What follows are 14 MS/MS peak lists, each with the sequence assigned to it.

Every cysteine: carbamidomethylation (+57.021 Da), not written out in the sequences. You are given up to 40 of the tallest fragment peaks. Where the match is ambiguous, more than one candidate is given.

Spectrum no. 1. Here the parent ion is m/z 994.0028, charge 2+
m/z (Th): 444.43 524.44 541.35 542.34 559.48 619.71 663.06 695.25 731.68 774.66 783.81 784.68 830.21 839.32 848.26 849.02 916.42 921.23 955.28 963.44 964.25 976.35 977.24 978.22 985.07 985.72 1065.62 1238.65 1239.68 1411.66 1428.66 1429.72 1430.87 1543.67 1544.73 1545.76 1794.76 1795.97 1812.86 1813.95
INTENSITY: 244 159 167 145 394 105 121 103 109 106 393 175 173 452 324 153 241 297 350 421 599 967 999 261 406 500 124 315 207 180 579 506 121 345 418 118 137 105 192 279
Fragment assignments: {"y_3 +LRR": 444.43, "y_4 +D": 559.48, "y_12^2+": 663.06, "y_14^2+ +LQ": 783.81, "y_15^2+ +E": 848.26, "b_13": 1428.66, "b_14 +D": 1543.67, "b_16 +LR": 1812.86, "y_4-H2O": 541.35, "b_8-H2O": 916.42, "b_11-H2O": 1238.65, "b_13-NH3": 1411.66, "b_16-H2O": 1794.76, "y_11^2+ or b_11-H2O^2+": 619.71, "prec-H2O^2+": 985.07, "b_11-H2O 13C": 1239.68, "b_13 13C": 1429.72}
Suggested sequence: YEELQSLAGKHGDDLRR (prob. 0.99)
Error: -0.4 ppm
Bond coverage: 6 of 16
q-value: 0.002
Residues the ladder does not order: Y1-E2, L4-Q5, S6-D13, L15-R16

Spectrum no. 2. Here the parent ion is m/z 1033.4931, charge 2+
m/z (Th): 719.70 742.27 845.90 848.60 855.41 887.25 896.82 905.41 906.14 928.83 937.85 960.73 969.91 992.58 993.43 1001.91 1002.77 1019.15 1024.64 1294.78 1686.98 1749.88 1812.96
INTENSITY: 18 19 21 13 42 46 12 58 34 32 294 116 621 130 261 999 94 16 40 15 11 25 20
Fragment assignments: {"y_14": 1812.96, "b_14^2+": 887.25, "b_15^2+ +M(ox)": 960.73, "prec-H2O^2+": 1024.64}
Suggested sequence: RPLEM(ox)EQQQAYRPEM(ox)K (prob. 0.90)
Error: -0.2 ppm
Bond coverage: 3 of 15
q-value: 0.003
Residues the ladder does not order: R1-P2, L3-E14

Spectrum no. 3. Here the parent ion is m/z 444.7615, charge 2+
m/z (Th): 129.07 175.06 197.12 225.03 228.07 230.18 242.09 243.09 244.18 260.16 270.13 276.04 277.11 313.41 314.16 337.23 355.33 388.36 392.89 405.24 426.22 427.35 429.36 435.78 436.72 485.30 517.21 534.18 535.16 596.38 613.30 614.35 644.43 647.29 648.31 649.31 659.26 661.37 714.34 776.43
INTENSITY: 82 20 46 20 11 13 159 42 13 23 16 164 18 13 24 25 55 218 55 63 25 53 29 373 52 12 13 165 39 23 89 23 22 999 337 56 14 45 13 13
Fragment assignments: {"y_1 +R": 175.06, "y_2 +T": 276.04, "y_3 +E": 405.24, "y_4 +E": 534.18, "y_5 +L": 647.29, "y_6^2+ +K": 388.36, "b_2 +LK": 242.09, "b_3 +L": 355.33, "b_5 +EE": 613.30, "b_6 +T": 714.34, "b_2-NH3": 225.03, "b_3-H2O": 337.23, "b_5-NH3": 596.38, "prec-H2O^2+": 435.78, "y_4 13C": 535.16, "b_5 13C": 614.35, "y_5 13C": 648.31}
Suggested sequence: LKLEETR (prob. 0.98)
Error: +0.9 ppm
Bond coverage: 6 of 6
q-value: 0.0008
Residues the ladder does not order: none

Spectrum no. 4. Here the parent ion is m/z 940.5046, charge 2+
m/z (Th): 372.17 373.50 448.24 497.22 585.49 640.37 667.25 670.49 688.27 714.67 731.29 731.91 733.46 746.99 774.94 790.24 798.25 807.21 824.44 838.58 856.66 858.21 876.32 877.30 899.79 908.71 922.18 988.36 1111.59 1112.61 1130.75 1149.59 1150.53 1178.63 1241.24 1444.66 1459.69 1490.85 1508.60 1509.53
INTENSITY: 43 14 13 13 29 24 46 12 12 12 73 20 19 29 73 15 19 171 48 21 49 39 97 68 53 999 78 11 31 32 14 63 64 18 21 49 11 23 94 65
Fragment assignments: {"y_3 +PKK": 372.17, "y_6 +PM(ox)D": 731.29, "y_10": 1111.59, "y_15^2+": 807.21, "y_16^2+ +V": 856.66, "b_12": 1149.59, "b_15 +PM(ox)D": 1508.60, "b_15 13C": 1509.53}
Suggested sequence: APVGPVTM(ox)GLPLPM(ox)DPKK (prob. 0.90)
Error: -0.0 ppm
Bond coverage: 5 of 17
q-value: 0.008
Residues the ladder does not order: A1-P2, G4-M8, G9-L12, P13-D15, P16-K18

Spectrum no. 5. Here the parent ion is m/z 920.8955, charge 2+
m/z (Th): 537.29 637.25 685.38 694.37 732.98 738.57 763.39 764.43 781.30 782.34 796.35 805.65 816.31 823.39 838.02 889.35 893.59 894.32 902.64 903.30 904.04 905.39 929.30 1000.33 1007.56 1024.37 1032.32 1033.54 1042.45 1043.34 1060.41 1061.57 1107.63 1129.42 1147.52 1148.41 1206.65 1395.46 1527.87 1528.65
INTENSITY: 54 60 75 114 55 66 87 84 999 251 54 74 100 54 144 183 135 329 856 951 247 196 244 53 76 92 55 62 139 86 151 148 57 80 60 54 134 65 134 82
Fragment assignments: {"y_5": 637.25, "y_6 +G": 694.37, "y_9 +SDK": 1024.37, "b_9": 904.04, "b_11 +DK": 1147.52, "y_9-NH3": 1007.56, "b_11-H2O": 1129.42, "b_11 13C": 1148.41}
Suggested sequence: LSEGDEGESDKGFAEDR (prob. 0.90)
Error: +0.3 ppm
Bond coverage: 4 of 16
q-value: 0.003
Residues the ladder does not order: L1-E8, D10-K11, F13-R17

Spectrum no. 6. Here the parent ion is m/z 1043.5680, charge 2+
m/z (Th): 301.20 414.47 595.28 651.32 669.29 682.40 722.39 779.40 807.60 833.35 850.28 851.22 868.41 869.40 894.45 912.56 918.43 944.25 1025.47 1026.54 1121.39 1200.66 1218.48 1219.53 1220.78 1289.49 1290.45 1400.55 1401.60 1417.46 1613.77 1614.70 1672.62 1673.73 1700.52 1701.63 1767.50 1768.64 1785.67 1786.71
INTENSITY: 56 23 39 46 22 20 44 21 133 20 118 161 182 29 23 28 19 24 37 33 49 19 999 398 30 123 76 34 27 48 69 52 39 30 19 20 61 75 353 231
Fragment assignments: {"y_3 +PGK": 301.20, "y_12": 1121.39, "y_13 +P": 1218.48, "y_14 +A": 1289.49, "y_15 +Q": 1417.46, "y_17 +PV": 1613.77, "y_17^2+": 807.60, "b_7": 669.29, "b_9 +QA": 868.41, "b_18": 1672.62, "b_19 +L": 1785.67, "y_13-H2O": 1200.66, "y_15-NH3": 1400.55, "b_7-H2O": 651.32, "b_8-H2O": 779.40, "b_9-H2O": 850.28, "b_9-NH3": 851.22, "b_19-NH3": 1768.64, "b_9 13C": 869.40, "y_13 13C": 1219.53, "y_14 13C": 1290.45, "y_15-NH3 13C": 1401.60, "y_17 13C": 1614.70, "b_18 13C": 1673.73, "b_19 13C": 1786.71}
Suggested sequence: AQSVSPVQAPPPGGSAQLLPGK (prob. 0.90)
Error: -0.2 ppm
Bond coverage: 7 of 21
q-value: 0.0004
Residues the ladder does not order: A1-S5, P6-V7, P11-L18, P20-K22

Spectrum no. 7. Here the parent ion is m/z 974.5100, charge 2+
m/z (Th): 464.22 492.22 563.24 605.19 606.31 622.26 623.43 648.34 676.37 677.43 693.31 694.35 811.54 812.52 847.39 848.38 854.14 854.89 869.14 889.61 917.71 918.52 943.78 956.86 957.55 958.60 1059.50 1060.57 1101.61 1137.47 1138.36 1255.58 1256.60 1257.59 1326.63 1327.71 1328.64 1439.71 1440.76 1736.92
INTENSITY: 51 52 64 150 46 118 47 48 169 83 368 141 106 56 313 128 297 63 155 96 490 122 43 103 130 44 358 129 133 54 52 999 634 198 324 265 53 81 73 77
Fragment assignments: {"y_8": 847.39, "y_10 +PD": 1059.50, "y_12 +PV": 1255.58, "y_13 +A": 1326.63, "y_14 +L": 1439.71, "y_17 +PSL": 1736.92, "y_17^2+": 869.14, "y_18^2+ +P": 917.71, "b_6": 622.26, "b_7 +A": 693.31, "b_9 +PV": 889.61, "b_11 +PD": 1101.61, "y_16-H2O^2+": 811.54, "b_5-NH3": 492.22, "b_6-NH3": 605.19, "b_7-NH3": 676.37, "b_6-NH3 13C": 606.31, "b_6 13C": 623.43, "b_7-NH3 13C": 677.43, "b_7 13C": 694.35, "y_8 13C": 848.38, "y_10 13C": 1060.57, "y_12 13C": 1256.60, "y_13 13C": 1327.71, "y_14 13C": 1440.76}
Suggested sequence: NPPSLLAPVPDPVNSTSSR (prob. 0.90)
Error: -0.4 ppm
Bond coverage: 7 of 18
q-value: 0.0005
Residues the ladder does not order: P3-L5, P8-V9, P10-D11, P12-R19

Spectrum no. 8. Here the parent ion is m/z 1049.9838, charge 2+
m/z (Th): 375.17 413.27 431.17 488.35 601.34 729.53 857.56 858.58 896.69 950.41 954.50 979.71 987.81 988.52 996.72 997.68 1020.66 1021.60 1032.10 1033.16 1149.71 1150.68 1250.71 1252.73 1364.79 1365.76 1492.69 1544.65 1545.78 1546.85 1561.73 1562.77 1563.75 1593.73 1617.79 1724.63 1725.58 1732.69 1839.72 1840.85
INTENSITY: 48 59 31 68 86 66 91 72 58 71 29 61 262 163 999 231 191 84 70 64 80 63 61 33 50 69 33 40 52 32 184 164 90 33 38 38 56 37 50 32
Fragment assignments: {"y_3 +DLK": 375.17, "y_9": 1149.71, "b_8": 950.41, "b_13": 1593.73, "b_14 +M": 1724.63, "b_15 +D": 1839.72, "y_4-H2O": 488.35, "a_5": 601.34, "y_9 13C": 1150.68, "b_15 13C": 1840.85}
Suggested sequence: (pyro)-QIQFEIAHAYYDMMDLK (prob. 0.90)
Error: -0.4 ppm
Bond coverage: 4 of 16
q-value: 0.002
Residues the ladder does not order: Q1-H8, A9-M13, L16-K17

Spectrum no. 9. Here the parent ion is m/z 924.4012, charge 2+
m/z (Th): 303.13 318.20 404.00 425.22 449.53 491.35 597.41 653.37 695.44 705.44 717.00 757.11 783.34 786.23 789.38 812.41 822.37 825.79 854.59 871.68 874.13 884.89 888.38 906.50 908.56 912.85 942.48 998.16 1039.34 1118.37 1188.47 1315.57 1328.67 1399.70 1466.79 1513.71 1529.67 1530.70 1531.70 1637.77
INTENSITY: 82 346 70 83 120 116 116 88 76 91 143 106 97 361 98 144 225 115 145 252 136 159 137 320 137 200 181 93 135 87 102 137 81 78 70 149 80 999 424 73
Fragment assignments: {"y_3 +PDS": 318.20, "y_9": 942.48, "y_14": 1399.70, "b_9": 906.50, "b_15": 1530.70, "y_15-NH3": 1529.67, "b_9-H2O": 888.38, "b_15-NH3": 1513.71, "b_15 13C": 1531.70}
Suggested sequence: DSVM(ox)SANGKPDPDTVPDS (prob. 0.90)
Error: -0.7 ppm
Bond coverage: 3 of 17
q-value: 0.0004
Residues the ladder does not order: D1-M4, S5-K9, P10-V15, P16-S18

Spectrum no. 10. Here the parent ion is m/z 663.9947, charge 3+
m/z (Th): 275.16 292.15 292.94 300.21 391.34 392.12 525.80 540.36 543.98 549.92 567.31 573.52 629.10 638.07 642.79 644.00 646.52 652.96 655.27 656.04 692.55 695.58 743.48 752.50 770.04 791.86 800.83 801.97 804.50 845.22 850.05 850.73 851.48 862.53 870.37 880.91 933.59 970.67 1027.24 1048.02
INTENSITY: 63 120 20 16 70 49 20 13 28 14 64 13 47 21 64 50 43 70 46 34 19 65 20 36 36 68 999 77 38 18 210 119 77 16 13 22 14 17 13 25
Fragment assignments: {"y_12^2+": 695.58, "y_14^2+ +PL": 800.83, "y_15^2+ +V": 850.05, "b_2 +YQ": 292.15, "b_3 +V": 391.34, "b_2-NH3": 275.16}
Suggested sequence: YQVPLPDSM(ox)KLESSHSR (prob. 0.90)
Error: -0.2 ppm
Bond coverage: 3 of 16
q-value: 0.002
Residues the ladder does not order: Y1-Q2, P4-L5, P6-R17

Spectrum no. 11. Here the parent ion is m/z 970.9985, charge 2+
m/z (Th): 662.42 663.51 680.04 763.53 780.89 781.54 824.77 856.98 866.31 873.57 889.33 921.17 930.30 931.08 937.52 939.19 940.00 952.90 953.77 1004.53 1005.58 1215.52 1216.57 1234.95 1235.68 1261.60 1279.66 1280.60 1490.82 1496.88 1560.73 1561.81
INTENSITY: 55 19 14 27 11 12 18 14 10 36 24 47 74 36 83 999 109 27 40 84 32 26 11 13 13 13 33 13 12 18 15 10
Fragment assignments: {"y_6": 662.42, "y_7 +T": 763.53, "y_10 +PGS": 1004.53, "b_8": 937.52, "b_12": 1279.66, "b_12-H2O": 1261.60, "y_6 13C": 663.51, "y_10 13C": 1005.58, "b_12 13C": 1280.60}
Suggested sequence: FRGM(ox)ISTQPGSTPLASFK (prob. 0.90)
Error: -0.1 ppm
Bond coverage: 3 of 17
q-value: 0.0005
Residues the ladder does not order: F1-Q8, P9-S11, P13-K18

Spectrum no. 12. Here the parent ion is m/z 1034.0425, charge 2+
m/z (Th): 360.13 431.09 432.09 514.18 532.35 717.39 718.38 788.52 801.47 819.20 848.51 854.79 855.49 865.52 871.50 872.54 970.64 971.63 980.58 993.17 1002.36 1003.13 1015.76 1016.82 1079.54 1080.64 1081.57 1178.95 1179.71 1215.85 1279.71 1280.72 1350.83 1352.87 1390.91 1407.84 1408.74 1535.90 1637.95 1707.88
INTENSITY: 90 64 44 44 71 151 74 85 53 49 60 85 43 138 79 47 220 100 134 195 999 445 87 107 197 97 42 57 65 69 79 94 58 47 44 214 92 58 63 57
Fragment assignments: {"y_7": 865.52, "y_8 +D": 980.58, "y_9 +V": 1079.54, "y_11 +TV": 1279.71, "y_12 +A": 1350.83, "y_13 +G": 1407.84, "y_14 +Q": 1535.90, "y_15^2+ +T": 819.20, "y_16 +A": 1707.88, "y_16^2+": 854.79, "b_3 +(ac)-AFV": 360.13, "b_5 +AT": 532.35, "b_7 +QG": 717.39, "b_8 +A": 788.52, "y_7-NH3": 848.51, "y_13-NH3": 1390.91, "b_5-H2O": 514.18, "b_9-H2O": 871.50, "b_10-H2O": 970.64, "b_7 13C": 718.38, "b_10-H2O 13C": 971.63, "y_9 13C": 1080.64, "y_13 13C": 1408.74}
Suggested sequence: (ac)-AFVATQGATVVDQTTLM(ox)KK (prob. 0.99)
Error: -0.7 ppm
Bond coverage: 9 of 18
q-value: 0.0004
Residues the ladder does not order: A1-V3, T9-V10, Q13-K19

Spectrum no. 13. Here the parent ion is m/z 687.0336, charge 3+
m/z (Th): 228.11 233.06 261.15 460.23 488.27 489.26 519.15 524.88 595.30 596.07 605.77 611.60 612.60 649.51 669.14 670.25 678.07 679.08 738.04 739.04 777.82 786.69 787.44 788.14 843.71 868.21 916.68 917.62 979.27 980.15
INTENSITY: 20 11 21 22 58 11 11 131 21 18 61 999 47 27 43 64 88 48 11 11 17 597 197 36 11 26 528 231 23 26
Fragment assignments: {"y_10^2+": 595.30, "y_14^2+": 786.69, "y_14^3+": 524.88, "y_15^2+ +Y": 868.21, "y_16^2+ +P": 916.68, "y_16^3+": 611.60, "y_17^3+ +N": 649.51, "b_2 +LN": 228.11, "b_4 +PY": 488.27, "b_14^2+": 787.44, "a_4": 460.23, "b_4 13C": 489.26}
Suggested sequence: LNPYPTPSPPHPLYPGRR (prob. 0.90)
Error: -0.5 ppm
Bond coverage: 6 of 17
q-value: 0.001
Residues the ladder does not order: P5-S8, P9-Y14, P15-R18

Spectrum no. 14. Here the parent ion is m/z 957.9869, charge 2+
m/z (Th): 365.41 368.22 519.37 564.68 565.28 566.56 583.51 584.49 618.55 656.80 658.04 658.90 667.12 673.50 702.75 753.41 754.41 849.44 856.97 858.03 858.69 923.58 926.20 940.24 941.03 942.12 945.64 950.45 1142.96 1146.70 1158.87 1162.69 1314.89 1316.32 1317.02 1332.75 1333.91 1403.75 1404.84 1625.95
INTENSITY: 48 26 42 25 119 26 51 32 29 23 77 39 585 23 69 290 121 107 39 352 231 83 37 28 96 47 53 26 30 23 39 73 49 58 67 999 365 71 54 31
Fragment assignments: {"y_4": 519.37, "y_6 +PH": 753.41, "y_8 +GL": 923.58, "y_11^2+ +PTN": 618.55, "y_12 +P": 1332.75, "y_12^2+": 667.12, "y_13 +A": 1403.75, "y_16^2+ +PLT": 858.03, "b_6": 583.51, "b_12": 1162.69, "b_16": 1625.95, "y_12-H2O^2+": 658.04, "b_6-H2O": 565.28, "y_6 13C": 754.41, "y_12 13C": 1333.91, "y_13 13C": 1404.84}
Suggested sequence: AEPLTAPPTNGLPHTQDR (prob. 0.99)
Error: -0.2 ppm
Bond coverage: 8 of 17
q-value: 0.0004
Residues the ladder does not order: A1-E2, P3-T5, P8-N10, G11-L12, P13-H14, T15-Q16, D17-R18

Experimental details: The sample was obtained from Homo sapiens. Enzymatic digestion was performed using trypsin. Fragment tolerance: 0.5 m/z.